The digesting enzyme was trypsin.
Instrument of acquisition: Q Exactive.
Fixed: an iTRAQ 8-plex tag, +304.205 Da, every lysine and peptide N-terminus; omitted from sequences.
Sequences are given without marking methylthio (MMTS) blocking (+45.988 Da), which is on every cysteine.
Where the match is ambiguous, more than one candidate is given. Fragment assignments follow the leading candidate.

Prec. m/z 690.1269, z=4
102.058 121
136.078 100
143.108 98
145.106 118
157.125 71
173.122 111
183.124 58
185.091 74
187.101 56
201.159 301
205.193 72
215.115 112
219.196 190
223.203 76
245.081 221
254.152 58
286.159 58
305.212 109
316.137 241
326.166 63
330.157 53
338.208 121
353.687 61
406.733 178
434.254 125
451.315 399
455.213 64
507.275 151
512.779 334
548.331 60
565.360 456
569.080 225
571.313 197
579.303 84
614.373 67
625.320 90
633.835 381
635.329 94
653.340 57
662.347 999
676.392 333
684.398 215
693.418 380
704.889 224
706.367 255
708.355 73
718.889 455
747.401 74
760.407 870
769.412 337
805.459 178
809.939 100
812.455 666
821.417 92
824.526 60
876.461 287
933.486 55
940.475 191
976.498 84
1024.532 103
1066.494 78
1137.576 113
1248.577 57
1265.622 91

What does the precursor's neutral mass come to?
Take the m/z, subtract 1.00728, multiply what remains by 4, and you get 2756.478 Da.

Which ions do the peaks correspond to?
y1 +K	451.32
y2 +N	565.36
y3 +Q	693.42
b1 +E	434.25
b2 +H	571.31
b2++	286.16
b3 +L	684.40
b6 +EPN	1024.53
b6++	512.78
b8++ +LE	633.84
b9++ +G	662.35
b10++ +L	718.89
b11++ +T	769.41
b13++ +VD	876.46
b15++ +EA	976.50
y2-NH3	548.33
y3-NH3	676.39
b8-NH3++	625.32
b9-H2O++	653.34
b11-H2O++	760.41
b12-H2O++	809.94
tag ion	305.21

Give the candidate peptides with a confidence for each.
  EHLEPNLEGLTVDEAIQNK | firm, 99%

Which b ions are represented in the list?
b1, b2, b3, b6, b8, b9, b10, b11, b13 and b15.

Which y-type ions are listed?
y1, y2 and y3.

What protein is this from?
Lipoxygenase (Lalb_Chr22g0351931, A0A6A4NE44, Lupinus albus), residues 407 to 425.

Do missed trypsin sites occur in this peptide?
No, none.